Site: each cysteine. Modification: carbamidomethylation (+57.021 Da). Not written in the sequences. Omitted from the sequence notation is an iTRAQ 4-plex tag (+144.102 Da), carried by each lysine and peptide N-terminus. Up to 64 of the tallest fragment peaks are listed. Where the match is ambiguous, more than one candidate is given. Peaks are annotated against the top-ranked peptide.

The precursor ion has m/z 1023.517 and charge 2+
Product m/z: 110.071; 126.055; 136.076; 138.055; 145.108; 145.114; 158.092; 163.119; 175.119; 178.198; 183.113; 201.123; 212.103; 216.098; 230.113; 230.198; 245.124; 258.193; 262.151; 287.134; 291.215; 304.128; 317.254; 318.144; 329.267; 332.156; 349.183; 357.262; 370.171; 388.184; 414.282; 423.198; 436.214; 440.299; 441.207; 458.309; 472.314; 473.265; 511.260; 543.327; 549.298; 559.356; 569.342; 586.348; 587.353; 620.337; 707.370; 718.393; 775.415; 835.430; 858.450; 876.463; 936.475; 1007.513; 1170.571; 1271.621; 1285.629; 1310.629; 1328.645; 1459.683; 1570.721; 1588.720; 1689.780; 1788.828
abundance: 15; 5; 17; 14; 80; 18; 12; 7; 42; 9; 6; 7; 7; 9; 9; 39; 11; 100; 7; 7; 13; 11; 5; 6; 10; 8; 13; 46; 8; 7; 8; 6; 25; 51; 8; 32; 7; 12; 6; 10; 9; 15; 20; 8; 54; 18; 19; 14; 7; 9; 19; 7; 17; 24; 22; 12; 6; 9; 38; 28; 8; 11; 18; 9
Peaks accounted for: 136.076 (imm(Y)), 145.108 (whole tag), 158.092 (y1-NH3), 175.119 (y1), 183.113 (VT-H2O internal), 201.123 (VT internal), 212.103 (TQ-H2O internal), 216.098 (QS internal), 230.113 (TQ internal), 230.198 (a1), 245.124 (y2-NH3), 258.193 (b1), 262.151 (y2), 287.134 (QSA internal), 329.267 (a2), 332.156 (y3-NH3), 349.183 (y3), 357.262 (b2), 388.184 (ATQS internal), 436.214 (y4), 440.299 (b3-H2O), 458.309 (b3), 549.298 (y5), 559.356 (a4), 569.342 (b4-H2O), 587.353 (b4), 620.337 (y6), 707.370 (y7), 718.393 (b5), 775.415 (b6), 835.430 (y8), 858.450 (b7-H2O), 876.463 (b7), 936.475 (y9), 1007.513 (y10), 1170.571 (y11), 1271.621 (y12), 1310.629 (y13-H2O), 1328.645 (y13), 1459.683 (y14), 1570.721 (y15-H2O), 1588.720 (y15), 1689.780 (y16)
Matches:
1. LVTEMGTYATQSALSSSR, very high, 99%
Elemental formula: C83[13C]3H144N23[15N]O31S
Calculated monoisotopic mass: 2045.0221 Da
Intensity explained: 83%
Protein match: Coatomer subunit beta (Copb1, Q9JIF7)
Taxon: Mus musculus
Residues whose order the peaks leave open: none

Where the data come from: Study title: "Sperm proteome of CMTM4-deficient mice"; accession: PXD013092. The material is from Mus musculus. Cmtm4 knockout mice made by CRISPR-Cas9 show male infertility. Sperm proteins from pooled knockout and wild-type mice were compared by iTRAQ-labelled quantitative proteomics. The sample: material: sperm; itraq mix: Cmtm4 knockout and wild type. Enzyme: trypsin. Instrument | Q Exactive.